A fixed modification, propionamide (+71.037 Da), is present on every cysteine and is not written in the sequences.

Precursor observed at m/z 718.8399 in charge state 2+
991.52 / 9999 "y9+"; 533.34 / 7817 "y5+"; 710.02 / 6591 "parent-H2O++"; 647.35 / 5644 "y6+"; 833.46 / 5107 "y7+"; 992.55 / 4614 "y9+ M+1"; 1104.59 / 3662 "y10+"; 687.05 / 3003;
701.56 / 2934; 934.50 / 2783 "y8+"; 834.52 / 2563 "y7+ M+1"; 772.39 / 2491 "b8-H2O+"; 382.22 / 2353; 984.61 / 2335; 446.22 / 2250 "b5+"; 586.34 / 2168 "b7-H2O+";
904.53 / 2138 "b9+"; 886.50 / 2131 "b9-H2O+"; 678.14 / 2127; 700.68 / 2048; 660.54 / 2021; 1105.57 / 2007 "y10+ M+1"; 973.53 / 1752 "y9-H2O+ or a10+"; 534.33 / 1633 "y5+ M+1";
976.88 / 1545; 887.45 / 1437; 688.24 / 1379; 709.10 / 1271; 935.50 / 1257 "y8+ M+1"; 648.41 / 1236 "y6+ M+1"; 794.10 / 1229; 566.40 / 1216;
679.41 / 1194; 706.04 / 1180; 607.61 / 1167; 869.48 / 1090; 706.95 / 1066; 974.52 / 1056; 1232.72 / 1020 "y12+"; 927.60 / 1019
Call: GM[Oxidation]GALGTWNPFGGR (firm)
Mods: oxidation on M2
Molecular formula: C63H93N19O18S
Calculated mass: 1435.6667 Da
Error: -1.0 ppm
Share of listed intensity explained: 68%
Observed mass: 1435.665 Da

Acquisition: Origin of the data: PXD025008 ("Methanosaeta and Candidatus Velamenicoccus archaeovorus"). The sample: run type: fraction series; organism: Methanosaeta and Candidatus Velamenicoccus archaeovorus (enrichment culture); material: cells; medium: methanogenic medium with limonene as carbon source; extract: 10 000 S pellet (10kS cells); fraction: gel slice 02. Proteins were proteolysed with trypsin. The spectra come from LTQ Orbitrap Velos, and fragmentation was by CID. Fragment tolerance: 0.5 m/z.